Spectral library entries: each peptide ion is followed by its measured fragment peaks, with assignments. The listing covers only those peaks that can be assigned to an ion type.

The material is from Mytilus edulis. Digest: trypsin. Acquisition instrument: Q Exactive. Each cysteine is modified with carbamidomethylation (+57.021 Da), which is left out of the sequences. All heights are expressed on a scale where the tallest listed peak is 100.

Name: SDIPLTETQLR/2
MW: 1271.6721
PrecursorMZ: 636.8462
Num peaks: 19
101.07 4 immonium Q
102.06 10 immonium E
175.07 5 a2
175.12 12 y1
183.15 35 internal-IP-28
203.07 13 b2
211.14 17 internal-IP
230.11 4 internal-TQ
294.18 4 internal-PLT-18
312.19 3 internal-PLT
470.27 15 y8-18^2
479.27 20 y8^2
517.31 18 y4
646.35 17 y5
747.40 75 y6
842.46 5 y7-18
860.48 34 y7
940.51 5 y8-17
957.53 100 y8
Match confidence: 99%

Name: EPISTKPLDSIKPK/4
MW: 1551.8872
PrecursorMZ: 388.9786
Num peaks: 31
129.10 100 y1-18
130.09 5 y1-17
147.11 9 y1
209.09 37 b2-18
226.15 18 y2-18
244.16 41 y2
286.69 6 y5^2
298.14 4 internal-LDS-18
299.85 3 y8^3
316.15 4 internal-LDS
326.17 16 internal-PLD
354.25 5 y3-18
372.26 22 y3
405.24 8 y11^3
413.20 11 internal-PLDS
440.27 6 y8-18^2
449.27 24 y8^2
454.27 5 internal-KPLD
485.35 6 y4
504.31 5 y9-18^2
513.32 13 y9^2
526.29 6 internal-PLDSI
572.37 18 y5
607.36 6 y11^2
654.38 11 internal-PLDSIK
669.39 3 y6-18
687.40 29 y6
782.47 5 y7-18
800.48 14 y7
879.53 4 y8-18
897.54 39 y8
Match confidence: 99%

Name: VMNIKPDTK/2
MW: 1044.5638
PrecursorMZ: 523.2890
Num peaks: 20
74.06 14 immonium T
84.08 78 immonium K-17
86.10 75 immonium L/I
87.06 15 immonium N
104.05 20 immonium M
129.10 100 y1-18
130.09 23 y1-17
147.11 41 y1
203.12 39 a2
231.12 12 b2
248.16 54 y2
341.18 5 internal-KPD
345.16 15 b3
460.24 37 y4
473.76 5 y8^2
588.33 13 y5
701.41 4 y6
798.42 6 b7
815.47 23 y7
946.50 6 y8
Match confidence: 99%